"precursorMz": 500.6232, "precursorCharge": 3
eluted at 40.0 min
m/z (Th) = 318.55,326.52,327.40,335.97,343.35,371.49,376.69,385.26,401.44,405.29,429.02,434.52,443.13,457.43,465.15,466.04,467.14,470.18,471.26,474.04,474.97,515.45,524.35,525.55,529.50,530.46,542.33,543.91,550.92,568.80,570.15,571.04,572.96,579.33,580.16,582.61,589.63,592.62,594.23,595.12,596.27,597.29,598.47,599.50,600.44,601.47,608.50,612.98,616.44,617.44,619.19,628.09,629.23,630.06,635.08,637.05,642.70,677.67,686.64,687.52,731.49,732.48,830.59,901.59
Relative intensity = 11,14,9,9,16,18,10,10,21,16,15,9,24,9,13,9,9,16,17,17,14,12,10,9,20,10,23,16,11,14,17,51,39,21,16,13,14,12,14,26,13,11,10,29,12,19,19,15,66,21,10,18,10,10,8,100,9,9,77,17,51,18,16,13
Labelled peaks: 401.44 [y3], 529.50 [y4], 616.44 [y5], 731.49 [y6], 830.59 [y7], 901.59 [y8], 515.45 [y9 2+], 637.05 [y11 2+], 686.64 [y12 2+], 343.35 [b3], 599.50 [b5], 335.97 [b6 2+], 600.44 [b5 13C], 617.44 [y5 13C], 732.48 [y6 13C]
Top hit: KVDQKAVDSQILR
Confidence: 0.99
PTMs: none | Elemental formula: C64H114N20O21 | Error: +0.7 ppm | Intensity explained: 40% | Backbone bonds with an ion: 10 of 12 | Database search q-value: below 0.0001 | Order not shown by the fragments: I11-R13

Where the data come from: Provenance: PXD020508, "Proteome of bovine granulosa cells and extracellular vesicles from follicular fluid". organism=Bos taurus. The sample: material: follicular fluid extracellular vesicles; setting: small antral follicles 3-6 mm; extract: SDS-PAGE 10 bands, in-gel trypsin digest. For digestion, trypsin was used. MS used: LTQ Orbitrap Velos. Expect fragment mass errors of up to 0.5 m/z.